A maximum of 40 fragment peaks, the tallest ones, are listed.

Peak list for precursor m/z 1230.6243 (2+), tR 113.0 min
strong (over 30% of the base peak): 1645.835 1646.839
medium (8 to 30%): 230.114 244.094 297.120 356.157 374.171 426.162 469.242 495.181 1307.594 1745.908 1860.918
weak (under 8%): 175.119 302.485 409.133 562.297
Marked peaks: 1646.839 is y16; 1860.918 is y18; 230.114 is b2; 356.157 is b4-H2O; 1745.908 is y17; 374.171 is b4; 469.242 is b5-H2O
Candidate sequences:
- TQGSIIDVPDAVTN[+0.9840]ALLSEESATK | 45%
- another sequence or form | 55%
Observed mass: 2459.234 Da

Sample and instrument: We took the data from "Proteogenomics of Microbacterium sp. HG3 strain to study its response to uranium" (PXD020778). Species of origin: Microbacterium sp. Recorded for this sample: strain: HG3. Proteins were digested with trypsin. The instrument in this experiment was Q Exactive HF.